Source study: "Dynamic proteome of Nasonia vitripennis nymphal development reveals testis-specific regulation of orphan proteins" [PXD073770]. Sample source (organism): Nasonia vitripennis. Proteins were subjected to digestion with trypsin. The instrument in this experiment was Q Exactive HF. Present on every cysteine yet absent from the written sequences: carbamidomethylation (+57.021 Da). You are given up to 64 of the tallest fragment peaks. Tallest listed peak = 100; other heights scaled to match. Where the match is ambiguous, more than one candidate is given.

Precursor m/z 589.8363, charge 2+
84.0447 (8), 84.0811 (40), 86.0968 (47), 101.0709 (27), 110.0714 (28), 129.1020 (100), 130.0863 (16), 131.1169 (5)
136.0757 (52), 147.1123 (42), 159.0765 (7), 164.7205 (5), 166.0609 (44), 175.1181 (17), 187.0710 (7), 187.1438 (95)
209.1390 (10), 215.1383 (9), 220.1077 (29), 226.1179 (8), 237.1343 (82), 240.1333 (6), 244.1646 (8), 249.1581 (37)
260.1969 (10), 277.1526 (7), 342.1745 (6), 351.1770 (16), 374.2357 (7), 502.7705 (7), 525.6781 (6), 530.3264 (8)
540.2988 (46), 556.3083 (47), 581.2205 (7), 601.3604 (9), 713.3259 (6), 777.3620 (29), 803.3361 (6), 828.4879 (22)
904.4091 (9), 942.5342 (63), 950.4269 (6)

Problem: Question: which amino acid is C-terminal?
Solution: K, that is, lysine.

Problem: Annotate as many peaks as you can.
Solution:
- 147.1123: y1 +K
- 260.1969: y2 +L
- 530.3264: y5 +AAQ
- 601.3604: y6 +A
- 828.4879: y8 +NL
- 942.5342: y9 +N
- 540.2988: y10²⁺ +H
- 237.1343: b2 +VH
- 351.1770: b3 +N
- 129.1020: y1-H2O
- 130.0863: y1-NH3
- 209.1390: a2
- 342.1745: int. NNL
- 84.0447: imm(Q-NH3)
- 84.0811: imm(K-NH3)
- 86.0968: imm(L/I)
- 101.0709: imm(Q)
- 110.0714: imm(H)

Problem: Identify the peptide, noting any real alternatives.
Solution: {"VHNNLAAAQLK": "high"}

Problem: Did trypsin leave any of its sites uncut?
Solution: No, none.

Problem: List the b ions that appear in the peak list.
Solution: b2 and b3.

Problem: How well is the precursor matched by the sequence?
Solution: +1.1 ppm, based on a calculated m/z of 589.8357.